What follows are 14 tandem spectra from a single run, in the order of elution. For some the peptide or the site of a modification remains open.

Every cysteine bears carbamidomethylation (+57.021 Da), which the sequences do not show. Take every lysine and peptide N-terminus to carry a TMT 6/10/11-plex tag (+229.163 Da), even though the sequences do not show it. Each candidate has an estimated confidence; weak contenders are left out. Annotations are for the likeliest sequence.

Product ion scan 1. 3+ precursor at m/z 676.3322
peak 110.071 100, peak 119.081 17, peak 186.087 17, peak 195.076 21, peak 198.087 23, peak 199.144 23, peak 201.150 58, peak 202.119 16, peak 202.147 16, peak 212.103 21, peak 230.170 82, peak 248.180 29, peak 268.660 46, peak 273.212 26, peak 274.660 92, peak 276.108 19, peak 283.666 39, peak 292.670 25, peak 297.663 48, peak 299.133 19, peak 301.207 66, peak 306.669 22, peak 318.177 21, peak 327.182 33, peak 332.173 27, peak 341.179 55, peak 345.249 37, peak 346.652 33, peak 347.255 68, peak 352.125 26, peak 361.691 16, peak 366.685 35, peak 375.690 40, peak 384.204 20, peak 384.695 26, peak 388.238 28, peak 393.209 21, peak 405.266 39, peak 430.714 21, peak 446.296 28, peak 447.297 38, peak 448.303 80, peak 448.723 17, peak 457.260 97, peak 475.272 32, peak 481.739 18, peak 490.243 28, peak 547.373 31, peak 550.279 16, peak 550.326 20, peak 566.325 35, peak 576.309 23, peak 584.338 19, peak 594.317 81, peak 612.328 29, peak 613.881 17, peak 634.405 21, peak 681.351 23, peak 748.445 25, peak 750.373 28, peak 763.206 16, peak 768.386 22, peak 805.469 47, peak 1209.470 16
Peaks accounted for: no assignments
Candidates, best first: unassigned

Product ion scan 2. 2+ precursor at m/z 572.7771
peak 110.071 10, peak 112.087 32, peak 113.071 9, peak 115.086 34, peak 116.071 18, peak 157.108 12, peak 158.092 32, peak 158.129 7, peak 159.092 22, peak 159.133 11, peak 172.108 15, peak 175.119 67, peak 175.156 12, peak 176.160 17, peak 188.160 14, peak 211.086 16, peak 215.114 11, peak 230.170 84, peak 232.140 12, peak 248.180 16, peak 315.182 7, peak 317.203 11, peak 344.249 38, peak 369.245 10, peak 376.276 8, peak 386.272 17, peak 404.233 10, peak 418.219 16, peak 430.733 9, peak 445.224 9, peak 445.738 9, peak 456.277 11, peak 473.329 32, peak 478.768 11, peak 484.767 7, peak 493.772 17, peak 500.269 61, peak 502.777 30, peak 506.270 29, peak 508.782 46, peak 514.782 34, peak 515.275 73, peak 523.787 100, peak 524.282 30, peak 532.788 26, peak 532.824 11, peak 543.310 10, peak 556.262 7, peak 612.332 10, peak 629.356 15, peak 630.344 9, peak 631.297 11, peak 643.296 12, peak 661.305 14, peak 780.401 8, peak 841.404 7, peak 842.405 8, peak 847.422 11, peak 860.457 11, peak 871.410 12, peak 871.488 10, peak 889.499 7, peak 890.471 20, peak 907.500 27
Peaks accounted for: [(175.119, "y1+ +R"), (232.140, "y2+ +G"), (418.219, "y3+ +W"), (386.272, "b1+ +R"), (157.108, "y1-H2O+"), (158.092, "y1-NH3+"), (215.114, "y2-NH3+"), (661.305, "y6-H3PO4+"), (456.277, "b2-NH3+"), (543.310, "b3-NH3+"), (629.356, "b4-H3PO4+"), (315.182, "b4-H3PO4++"), (523.787, "precursor-H3PO4++"), (112.087, "immonium R-NH3"), (159.092, "immonium W"), (230.170, "whole tag")]
Candidates, best first: {"RSSS[+79.9663]WGR": 0.55, "something else": 0.45}

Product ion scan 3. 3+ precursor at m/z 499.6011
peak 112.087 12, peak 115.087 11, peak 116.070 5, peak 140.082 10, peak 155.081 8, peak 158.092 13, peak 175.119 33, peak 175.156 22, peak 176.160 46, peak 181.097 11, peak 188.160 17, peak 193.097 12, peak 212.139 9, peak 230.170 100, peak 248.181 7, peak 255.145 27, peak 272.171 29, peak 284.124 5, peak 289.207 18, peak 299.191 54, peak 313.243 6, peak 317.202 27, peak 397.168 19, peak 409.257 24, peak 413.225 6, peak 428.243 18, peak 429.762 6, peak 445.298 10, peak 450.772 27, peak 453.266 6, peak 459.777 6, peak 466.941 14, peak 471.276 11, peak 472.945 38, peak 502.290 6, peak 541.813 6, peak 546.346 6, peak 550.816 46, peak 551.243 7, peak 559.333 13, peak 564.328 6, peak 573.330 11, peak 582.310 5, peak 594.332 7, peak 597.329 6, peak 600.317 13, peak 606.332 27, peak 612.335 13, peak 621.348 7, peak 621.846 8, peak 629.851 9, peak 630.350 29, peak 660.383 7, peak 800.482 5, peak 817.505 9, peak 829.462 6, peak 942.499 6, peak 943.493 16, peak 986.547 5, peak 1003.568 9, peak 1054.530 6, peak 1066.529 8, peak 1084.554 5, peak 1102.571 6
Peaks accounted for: [(175.119, "y1+ +R"), (272.171, "y2+ +P"), (817.505, "y5+ +TSK"), (409.257, "y5++"), (1003.568, "y7+ +GE"), (502.290, "y7++"), (550.816, "y8++ +P"), (397.168, "b1+ +S[+79.9663]"), (551.243, "b3+ +PG"), (158.092, "y1-NH3+"), (255.145, "y2-NH3+"), (800.482, "y5-NH3+"), (986.547, "y7-NH3+"), (541.813, "y8-H2O++"), (453.266, "b3-H3PO4+"), (582.310, "b4-H3PO4+"), (564.328, "b7-H3PO4++"), (466.941, "precursor-H3PO4+++"), (284.124, "PGE internal"), (546.346, "TSK internal"), (829.462, "PGETSK internal"), (112.087, "immonium R-NH3"), (230.170, "whole tag")]
Candidates, best first: {"S[+79.9663]PGETSKPR": 0.90}
Matched intensity: 41%

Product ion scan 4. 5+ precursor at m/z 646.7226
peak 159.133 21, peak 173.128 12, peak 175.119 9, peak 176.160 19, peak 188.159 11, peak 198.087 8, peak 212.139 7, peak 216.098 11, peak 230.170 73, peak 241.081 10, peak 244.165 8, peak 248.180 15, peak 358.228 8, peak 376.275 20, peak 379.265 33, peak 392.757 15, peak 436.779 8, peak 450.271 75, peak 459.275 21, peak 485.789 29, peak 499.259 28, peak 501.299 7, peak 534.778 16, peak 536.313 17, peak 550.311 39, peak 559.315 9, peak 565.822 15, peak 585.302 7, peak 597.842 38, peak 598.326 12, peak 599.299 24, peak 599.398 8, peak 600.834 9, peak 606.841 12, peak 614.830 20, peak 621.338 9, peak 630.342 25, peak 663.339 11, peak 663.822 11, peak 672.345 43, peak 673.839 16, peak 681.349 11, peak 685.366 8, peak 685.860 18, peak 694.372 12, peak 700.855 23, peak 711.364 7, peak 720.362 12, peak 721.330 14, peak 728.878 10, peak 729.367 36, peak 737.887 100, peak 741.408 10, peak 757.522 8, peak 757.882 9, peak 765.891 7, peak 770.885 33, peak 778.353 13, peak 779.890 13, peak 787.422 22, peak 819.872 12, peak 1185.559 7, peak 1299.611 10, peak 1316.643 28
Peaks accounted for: no assignments
Candidates, best first: none found

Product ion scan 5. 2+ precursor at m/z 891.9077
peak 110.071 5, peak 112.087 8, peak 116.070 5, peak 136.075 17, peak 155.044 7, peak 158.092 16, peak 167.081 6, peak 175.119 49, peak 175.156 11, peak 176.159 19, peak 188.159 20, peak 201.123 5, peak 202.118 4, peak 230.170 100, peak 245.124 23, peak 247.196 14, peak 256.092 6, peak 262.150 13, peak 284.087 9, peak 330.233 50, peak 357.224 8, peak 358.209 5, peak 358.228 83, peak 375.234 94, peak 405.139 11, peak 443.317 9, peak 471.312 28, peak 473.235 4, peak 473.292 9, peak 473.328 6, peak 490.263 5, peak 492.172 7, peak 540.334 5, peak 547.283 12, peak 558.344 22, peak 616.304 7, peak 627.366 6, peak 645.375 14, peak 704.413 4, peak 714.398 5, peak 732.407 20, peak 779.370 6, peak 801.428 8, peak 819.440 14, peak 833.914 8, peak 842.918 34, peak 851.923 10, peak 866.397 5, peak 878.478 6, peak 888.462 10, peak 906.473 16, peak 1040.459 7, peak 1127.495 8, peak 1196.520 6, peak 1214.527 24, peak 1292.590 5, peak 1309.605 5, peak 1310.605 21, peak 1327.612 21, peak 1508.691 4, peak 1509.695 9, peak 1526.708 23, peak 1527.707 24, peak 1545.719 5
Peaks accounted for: [(175.119, "y1+ +R"), (262.150, "y2+ +S"), (375.234, "y3+ +I"), (490.263, "y4+ +D"), (547.283, "y5+ +G"), (358.228, "b1+ +Q"), (471.312, "b2+ +L"), (558.344, "b3+ +S"), (645.375, "b4+ +S"), (732.407, "b5+ +S"), (819.440, "b6+ +S"), (906.473, "b7+ +S"), (158.092, "y1-NH3+"), (245.124, "y2-NH3+"), (357.224, "y3-H2O+"), (358.209, "y3-NH3+"), (473.235, "y4-NH3+"), (616.304, "y6-H3PO4+"), (779.370, "y7-H3PO4+"), (866.397, "y8-H3PO4+"), (1040.459, "y10-H3PO4+"), (1127.495, "y11-H3PO4+"), (1214.527, "y12-H3PO4+"), (1327.612, "y13-H3PO4+"), (540.334, "b3-H2O+"), (627.366, "b4-H2O+"), (714.398, "b5-H2O+"), (801.428, "b6-H2O+"), (888.462, "b7-H2O+"), (1310.605, "b11-H3PO4+"), (330.233, "a1+"), (443.317, "a2+"), (704.413, "a5+"), (878.478, "a7+"), (842.918, "precursor-H3PO4++"), (201.123, "LS internal"), (112.087, "immonium R-NH3"), (136.075, "immonium Y"), (230.170, "whole tag")]
Candidates, best first: {"QLSSSSSYS[+79.9663]GDISR": 0.99}
Matched intensity: 77%
Protein: Multidrug resistance-associated protein 1 (ABCC1, P33527)
Protein's organism: Homo sapiens

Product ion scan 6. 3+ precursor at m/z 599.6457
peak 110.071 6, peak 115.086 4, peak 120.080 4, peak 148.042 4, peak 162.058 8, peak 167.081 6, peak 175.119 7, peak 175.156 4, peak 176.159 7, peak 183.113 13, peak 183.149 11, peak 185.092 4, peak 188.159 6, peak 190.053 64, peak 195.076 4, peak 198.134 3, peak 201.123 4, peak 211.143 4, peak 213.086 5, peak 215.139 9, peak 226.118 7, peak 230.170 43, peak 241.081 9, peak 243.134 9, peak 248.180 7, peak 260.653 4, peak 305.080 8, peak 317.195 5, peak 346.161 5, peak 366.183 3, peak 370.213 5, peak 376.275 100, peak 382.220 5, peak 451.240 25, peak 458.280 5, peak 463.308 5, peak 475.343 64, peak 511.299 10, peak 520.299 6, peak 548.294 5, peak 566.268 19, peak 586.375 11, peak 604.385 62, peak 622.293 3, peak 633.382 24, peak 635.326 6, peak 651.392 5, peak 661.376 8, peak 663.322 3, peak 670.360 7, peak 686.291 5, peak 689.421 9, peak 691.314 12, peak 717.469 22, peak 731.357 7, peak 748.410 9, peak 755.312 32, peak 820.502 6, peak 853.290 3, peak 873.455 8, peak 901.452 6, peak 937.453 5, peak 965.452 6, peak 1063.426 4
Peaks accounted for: no assignments
Candidates, best first: no confident match

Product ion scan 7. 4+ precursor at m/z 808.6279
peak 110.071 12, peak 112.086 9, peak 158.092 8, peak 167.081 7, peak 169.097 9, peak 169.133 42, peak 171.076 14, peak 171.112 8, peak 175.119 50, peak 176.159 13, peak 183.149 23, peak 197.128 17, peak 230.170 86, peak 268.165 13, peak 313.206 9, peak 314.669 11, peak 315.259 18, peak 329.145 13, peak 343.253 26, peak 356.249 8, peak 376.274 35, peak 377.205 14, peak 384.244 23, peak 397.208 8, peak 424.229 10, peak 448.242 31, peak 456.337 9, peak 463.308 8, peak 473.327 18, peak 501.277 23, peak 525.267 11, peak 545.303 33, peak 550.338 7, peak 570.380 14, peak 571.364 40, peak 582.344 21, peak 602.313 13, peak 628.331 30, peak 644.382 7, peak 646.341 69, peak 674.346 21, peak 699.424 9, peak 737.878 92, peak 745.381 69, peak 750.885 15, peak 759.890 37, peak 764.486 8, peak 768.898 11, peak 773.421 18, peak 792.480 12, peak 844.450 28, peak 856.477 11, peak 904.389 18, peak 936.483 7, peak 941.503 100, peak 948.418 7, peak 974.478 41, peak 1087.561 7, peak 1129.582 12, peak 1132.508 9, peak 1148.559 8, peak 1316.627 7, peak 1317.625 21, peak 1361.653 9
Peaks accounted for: [(175.119, "y1+ +R"), (674.346, "y5+"), (745.381, "y6+ +A"), (844.450, "y7+ +V"), (941.503, "y8+ +P"), (1129.582, "y10+ +ST"), (377.205, "b1+ +M[+15.9949]"), (448.242, "b2+ +A"), (646.341, "b4+ +PT"), (856.477, "b6+ +PI"), (158.092, "y1-NH3+"), (384.244, "b2-CH4SO+"), (582.344, "b4-CH4SO+"), (628.331, "b4-H2O+"), (792.480, "b6-CH4SO+"), (169.097, "AP internal"), (169.133, "PV-CO internal"), (171.112, "VA internal"), (197.128, "PV internal"), (268.165, "PVA internal"), (329.145, "AEQ internal"), (397.208, "PVAE internal"), (525.267, "PVAEQ internal"), (112.086, "immonium R-NH3"), (230.170, "whole tag")]
Candidates, best first: {"M[+15.9949]APTPIPTRS[+79.9663]PSDS[+79.9663]STASTPVAEQIER": 0.10, "M[+15.9949]APTPIPTRS[+79.9663]PS[+79.9663]DSSTASTPVAEQIER": 0.10, "M[+15.9949]APTPIPTRS[+79.9663]PSDSS[+79.9663]TASTPVAEQIER": 0.10, "M[+15.9949]APTPIPT[+79.9663]RS[+79.9663]PSDSSTASTPVAEQIER": 0.10, "something else": 0.60}

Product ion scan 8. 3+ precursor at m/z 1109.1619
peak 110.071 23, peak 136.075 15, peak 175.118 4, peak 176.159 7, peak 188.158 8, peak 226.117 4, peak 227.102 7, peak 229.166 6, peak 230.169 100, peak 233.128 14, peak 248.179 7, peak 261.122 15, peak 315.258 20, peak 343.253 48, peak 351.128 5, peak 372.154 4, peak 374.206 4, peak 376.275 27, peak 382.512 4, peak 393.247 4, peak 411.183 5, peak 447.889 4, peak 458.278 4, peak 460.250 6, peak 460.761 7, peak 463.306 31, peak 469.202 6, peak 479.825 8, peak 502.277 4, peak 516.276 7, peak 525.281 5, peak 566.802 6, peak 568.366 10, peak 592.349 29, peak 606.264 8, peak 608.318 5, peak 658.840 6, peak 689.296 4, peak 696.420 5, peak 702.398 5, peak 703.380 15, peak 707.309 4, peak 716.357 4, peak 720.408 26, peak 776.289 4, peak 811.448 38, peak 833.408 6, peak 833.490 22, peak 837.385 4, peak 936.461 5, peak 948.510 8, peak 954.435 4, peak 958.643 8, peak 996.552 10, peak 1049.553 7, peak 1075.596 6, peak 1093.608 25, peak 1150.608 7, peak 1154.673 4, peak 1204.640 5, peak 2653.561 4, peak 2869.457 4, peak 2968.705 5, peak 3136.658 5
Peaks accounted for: [(376.275, "y1+ +K"), (463.306, "y2+ +S"), (592.349, "y3+ +E"), (720.408, "y4+ +Q"), (833.490, "y5+ +L"), (996.552, "y6+ +Y"), (1093.608, "y7+ +P"), (343.253, "b1+ +L"), (568.366, "b3+ +PQ"), (696.420, "b4+ +Q"), (811.448, "b5+ +D"), (948.510, "b6+ +H"), (1049.553, "b7+ +T"), (525.281, "b7++"), (702.398, "y4-H2O+"), (703.380, "y4-NH3+"), (1075.596, "y7-H2O+"), (1204.640, "y8-H2O+"), (516.276, "b7-H2O++"), (566.802, "b8-H3PO4++"), (315.258, "a1+"), (226.117, "PQ internal"), (227.102, "EP internal"), (233.128, "PY-CO internal"), (261.122, "PY internal"), (374.206, "PYL internal"), (469.202, "PQQD internal"), (606.264, "PQQDH internal"), (707.309, "PQQDHT internal"), (110.071, "immonium H"), (136.075, "immonium Y"), (230.169, "whole tag")]
Candidates, best first: {"LPQQDHTT[+79.9663]TTDS[+79.9663]EMEEPYLQESK": 0.20, "LPQQDHTTTT[+79.9663]DS[+79.9663]EMEEPYLQESK": 0.20, "LPQQDHTTT[+79.9663]TDS[+79.9663]EMEEPYLQESK": 0.20, "LPQQDHTT[+79.9663]TT[+79.9663]DSEMEEPYLQESK": 0.15, "something else": 0.25}

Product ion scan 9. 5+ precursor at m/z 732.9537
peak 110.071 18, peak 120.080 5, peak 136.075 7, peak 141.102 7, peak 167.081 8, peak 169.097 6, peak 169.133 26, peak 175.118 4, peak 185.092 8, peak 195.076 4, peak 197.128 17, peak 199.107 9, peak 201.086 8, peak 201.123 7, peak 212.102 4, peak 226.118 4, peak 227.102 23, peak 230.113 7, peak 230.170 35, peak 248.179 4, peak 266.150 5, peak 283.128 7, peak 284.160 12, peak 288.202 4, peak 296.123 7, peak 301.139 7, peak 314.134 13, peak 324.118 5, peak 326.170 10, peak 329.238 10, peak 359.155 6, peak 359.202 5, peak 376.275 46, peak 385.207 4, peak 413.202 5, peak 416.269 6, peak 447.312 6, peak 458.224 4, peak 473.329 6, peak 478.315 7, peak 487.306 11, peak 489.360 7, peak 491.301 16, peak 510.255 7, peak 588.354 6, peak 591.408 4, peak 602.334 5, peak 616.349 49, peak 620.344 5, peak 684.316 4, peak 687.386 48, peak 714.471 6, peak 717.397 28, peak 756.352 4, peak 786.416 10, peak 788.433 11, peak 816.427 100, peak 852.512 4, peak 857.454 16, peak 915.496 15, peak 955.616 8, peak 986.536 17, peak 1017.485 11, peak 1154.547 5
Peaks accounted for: [(376.275, "y1+ +K"), (491.301, "y2+ +D"), (620.344, "y3+ +E"), (717.397, "y4+ +P"), (359.202, "y4++"), (329.238, "b1+ +V"), (416.269, "b2+ +S"), (487.306, "b3+ +A"), (616.349, "b4+ +E"), (687.386, "b5+ +A"), (816.427, "b6+ +E"), (915.496, "b7+ +V"), (986.536, "b8+ +A"), (602.334, "y3-H2O+"), (786.416, "y5-H3PO4+"), (857.454, "y6-H3PO4+"), (1017.485, "y7-H3PO4+"), (1154.547, "y8-H3PO4+"), (756.352, "y11-H3PO4++"), (588.354, "a4+"), (788.433, "a6+"), (141.102, "AP-CO internal"), (167.081, "SP-H2O internal"), (169.097, "AP internal"), (169.133, "PV-CO internal"), (185.092, "SP internal"), (197.128, "PV internal"), (199.107, "PE-CO internal"), (201.086, "AE internal"), (201.123, "VT internal"), (212.102, "TQ-H2O internal"), (227.102, "PE internal"), (230.113, "TQ internal"), (266.150, "PVS-H2O internal"), (284.160, "PVS internal"), (296.123, "SPE-H2O internal"), (314.134, "SPE internal"), (326.170, "PEV internal"), (359.155, "TQE internal"), (413.202, "VSPE internal"), (458.224, "EVTQ internal"), (510.255, "PVSPE internal"), (684.316, "PEVTQE internal"), (110.071, "immonium H"), (230.170, "whole tag")]
Candidates, best first: {"VSAEAEVAPVSPEVTQEVVEEHCAS[+79.9663]PEDK": 0.99}
Matched intensity: 87%
Protein: Microtubule-associated protein 1B (MAP1B, P46821)
Protein's organism: Homo sapiens

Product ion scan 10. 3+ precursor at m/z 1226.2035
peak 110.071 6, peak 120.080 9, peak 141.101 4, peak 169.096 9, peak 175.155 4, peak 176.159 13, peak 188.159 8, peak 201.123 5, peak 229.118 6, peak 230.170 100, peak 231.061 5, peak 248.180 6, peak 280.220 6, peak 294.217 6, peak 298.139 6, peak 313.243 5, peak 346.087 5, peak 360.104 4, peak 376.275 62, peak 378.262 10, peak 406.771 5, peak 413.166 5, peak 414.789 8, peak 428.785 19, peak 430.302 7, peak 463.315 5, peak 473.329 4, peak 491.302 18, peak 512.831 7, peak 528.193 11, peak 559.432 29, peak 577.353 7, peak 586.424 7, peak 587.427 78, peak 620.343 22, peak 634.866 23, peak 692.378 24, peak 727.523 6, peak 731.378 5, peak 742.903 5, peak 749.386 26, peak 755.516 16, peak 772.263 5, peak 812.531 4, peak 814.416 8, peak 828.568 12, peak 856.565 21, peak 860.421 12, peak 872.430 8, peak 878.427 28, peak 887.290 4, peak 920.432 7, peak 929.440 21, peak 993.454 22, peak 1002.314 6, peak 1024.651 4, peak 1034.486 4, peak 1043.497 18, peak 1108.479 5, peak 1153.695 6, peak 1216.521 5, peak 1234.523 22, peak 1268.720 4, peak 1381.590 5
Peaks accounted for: no assignments
Candidates, best first: no reliable match

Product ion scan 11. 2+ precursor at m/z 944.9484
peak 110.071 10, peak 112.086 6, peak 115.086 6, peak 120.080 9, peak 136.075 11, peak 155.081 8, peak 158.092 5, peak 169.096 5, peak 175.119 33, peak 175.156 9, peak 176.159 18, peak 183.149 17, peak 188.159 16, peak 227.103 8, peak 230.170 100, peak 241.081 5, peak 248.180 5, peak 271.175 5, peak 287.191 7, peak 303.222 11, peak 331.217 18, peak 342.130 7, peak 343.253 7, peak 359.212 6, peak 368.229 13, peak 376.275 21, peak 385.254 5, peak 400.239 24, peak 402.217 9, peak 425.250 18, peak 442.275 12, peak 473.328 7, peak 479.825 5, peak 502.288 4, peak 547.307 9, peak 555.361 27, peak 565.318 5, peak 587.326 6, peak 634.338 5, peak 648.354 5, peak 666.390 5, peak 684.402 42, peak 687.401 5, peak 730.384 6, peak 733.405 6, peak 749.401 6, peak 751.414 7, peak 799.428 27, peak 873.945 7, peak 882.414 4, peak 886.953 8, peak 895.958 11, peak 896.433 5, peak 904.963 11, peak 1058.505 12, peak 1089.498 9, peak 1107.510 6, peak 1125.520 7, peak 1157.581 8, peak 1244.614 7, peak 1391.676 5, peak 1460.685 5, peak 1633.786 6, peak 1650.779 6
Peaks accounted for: [(175.119, "y1+ +R"), (385.254, "y3+ +PI"), (442.275, "y4+ +G"), (555.361, "y5+ +L"), (684.402, "y6+ +E"), (799.428, "y7+ +D"), (1058.505, "y10+ +GSD"), (1157.581, "y11+ +V"), (1244.614, "y12+ +S"), (1391.676, "y13+ +F"), (331.217, "b1+ +T"), (158.092, "y1-NH3+"), (271.175, "y2-NH3+"), (368.229, "y3-NH3+"), (425.250, "y4-NH3+"), (666.390, "y6-H2O+"), (400.239, "b2-H3PO4+"), (547.307, "b3-H3PO4+"), (634.338, "b4-H3PO4+"), (733.405, "b5-H3PO4+"), (1107.510, "b9-H3PO4+"), (303.222, "a1+"), (895.958, "precursor-H3PO4++"), (155.081, "GP internal"), (112.086, "immonium R-NH3"), (120.080, "immonium F"), (230.170, "whole tag")]
Candidates, best first: {"TS[+79.9663]FSVGSDDELGPIR": 0.95, "TSFS[+79.9663]VGSDDELGPIR": 0.05}
Matched intensity: 60%
Protein: Rho GTPase-activating protein 35 (ARHGAP35, Q9NRY4)
Protein's organism: Homo sapiens

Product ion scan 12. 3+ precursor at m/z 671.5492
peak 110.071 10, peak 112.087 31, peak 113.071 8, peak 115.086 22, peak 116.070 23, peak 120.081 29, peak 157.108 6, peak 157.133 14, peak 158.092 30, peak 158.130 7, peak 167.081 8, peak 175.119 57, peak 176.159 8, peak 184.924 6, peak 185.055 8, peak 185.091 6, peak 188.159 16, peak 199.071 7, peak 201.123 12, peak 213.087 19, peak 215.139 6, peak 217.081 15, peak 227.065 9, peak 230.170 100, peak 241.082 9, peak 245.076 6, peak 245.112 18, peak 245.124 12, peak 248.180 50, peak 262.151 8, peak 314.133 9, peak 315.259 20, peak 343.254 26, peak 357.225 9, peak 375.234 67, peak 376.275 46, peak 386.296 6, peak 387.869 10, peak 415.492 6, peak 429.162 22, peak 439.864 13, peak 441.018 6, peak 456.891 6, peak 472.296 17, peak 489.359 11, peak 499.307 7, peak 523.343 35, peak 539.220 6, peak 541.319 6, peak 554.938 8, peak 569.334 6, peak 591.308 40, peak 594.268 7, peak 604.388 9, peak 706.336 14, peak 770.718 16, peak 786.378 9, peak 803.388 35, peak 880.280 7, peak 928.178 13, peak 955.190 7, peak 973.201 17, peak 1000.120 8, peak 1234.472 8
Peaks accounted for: no assignments
Candidates, best first: not identified

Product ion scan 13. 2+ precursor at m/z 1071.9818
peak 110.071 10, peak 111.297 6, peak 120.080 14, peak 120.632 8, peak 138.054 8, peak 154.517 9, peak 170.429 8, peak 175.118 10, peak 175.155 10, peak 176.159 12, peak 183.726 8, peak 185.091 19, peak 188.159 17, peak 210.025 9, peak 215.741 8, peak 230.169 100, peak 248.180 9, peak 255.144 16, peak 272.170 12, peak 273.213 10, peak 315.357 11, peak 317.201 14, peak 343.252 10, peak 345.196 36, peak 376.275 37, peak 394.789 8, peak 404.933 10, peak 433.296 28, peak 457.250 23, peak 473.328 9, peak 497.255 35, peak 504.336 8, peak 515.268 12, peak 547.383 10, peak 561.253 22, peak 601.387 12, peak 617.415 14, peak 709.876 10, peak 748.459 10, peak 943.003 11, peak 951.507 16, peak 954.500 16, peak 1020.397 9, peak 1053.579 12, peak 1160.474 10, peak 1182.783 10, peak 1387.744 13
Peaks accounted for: [(376.275, "y1+ +K"), (433.296, "y2+ +G"), (617.415, "y4+ +AL"), (748.459, "y5+ +M"), (345.196, "b1+ +D"), (561.253, "b3-H3PO4+"), (317.201, "a1+"), (230.169, "whole tag")]
Candidates, best first: {"DM[+15.9949]S[+79.9663]PLS[+79.9663]ETEMALGK": 0.55, "DM[+15.9949]S[+79.9663]PLSET[+79.9663]EMALGK": 0.35, "something else": 0.10}
Protein: Microtubule-associated protein 4 (MAP4, P27816)
Protein's organism: Homo sapiens

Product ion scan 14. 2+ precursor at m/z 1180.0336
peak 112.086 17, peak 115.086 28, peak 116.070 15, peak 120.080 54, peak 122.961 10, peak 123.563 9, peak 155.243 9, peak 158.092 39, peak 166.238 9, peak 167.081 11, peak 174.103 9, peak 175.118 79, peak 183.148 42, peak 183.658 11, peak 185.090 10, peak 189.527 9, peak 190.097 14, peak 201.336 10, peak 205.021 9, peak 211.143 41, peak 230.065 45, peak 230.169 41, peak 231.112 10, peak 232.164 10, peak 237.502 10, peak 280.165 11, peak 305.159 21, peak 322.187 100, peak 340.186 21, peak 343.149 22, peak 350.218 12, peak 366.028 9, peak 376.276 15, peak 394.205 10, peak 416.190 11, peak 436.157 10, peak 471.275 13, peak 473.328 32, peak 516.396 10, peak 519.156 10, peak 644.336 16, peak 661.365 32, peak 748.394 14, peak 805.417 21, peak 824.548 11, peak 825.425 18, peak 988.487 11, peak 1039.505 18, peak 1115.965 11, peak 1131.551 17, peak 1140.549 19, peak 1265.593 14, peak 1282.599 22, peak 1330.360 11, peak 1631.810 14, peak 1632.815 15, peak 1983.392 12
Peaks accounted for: no assignments
Candidates, best first: unidentified

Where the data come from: Biological source: Homo sapiens. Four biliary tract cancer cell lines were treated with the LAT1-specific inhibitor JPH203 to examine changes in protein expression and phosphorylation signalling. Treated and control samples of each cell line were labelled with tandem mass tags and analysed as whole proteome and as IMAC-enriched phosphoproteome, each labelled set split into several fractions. Sample conditions: strain: KKU-100; material: biliary tract cancer cells; extract: IMAC phosphopeptide enrichment. Digested with trypsin. The instrument in this experiment was Q Exactive.